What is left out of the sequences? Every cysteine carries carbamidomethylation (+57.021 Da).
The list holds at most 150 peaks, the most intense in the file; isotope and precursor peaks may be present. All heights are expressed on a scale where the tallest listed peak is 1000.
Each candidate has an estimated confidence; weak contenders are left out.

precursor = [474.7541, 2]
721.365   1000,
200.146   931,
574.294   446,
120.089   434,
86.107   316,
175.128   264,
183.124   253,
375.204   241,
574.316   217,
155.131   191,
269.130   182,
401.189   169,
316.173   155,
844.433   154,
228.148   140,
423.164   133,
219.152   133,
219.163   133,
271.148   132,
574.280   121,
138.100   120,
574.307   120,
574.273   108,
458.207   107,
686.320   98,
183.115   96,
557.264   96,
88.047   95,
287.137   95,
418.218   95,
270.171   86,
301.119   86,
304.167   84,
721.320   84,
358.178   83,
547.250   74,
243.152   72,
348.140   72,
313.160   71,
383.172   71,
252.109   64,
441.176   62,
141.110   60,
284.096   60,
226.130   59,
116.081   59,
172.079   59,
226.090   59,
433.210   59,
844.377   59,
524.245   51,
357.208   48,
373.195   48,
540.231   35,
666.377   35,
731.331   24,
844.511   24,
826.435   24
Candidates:
1) NLFVGNER 0.99
Modified residues: none
Elemental formula: C41H65N13O13
Calculated monoisotopic mass: 947.4825 Da
Error: +11.8 ppm
Matched intensity: 40%
Bonds covered: 3 of 7
Source protein: Phosphatidylserine decarboxylase proenzyme (psd, O25911)
Protein positions: 162-169
Measured neutral mass: 947.494 Da
Peak annotations: 200.15: a2 | 287.14: y2-NH3 | 301.12: GNE internal | 304.17: y2 | 358.18: b3-NH3 | 375.20: b3 | 401.19: y3-NH3 | 458.21: y4-NH3 | 557.26: y5-NH3 | 574.29: y5 | 721.37: y6

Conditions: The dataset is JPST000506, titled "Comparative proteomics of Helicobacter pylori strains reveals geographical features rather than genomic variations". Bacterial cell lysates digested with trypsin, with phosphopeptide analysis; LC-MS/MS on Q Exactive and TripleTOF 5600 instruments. Proteins were cut into peptides with trypsin.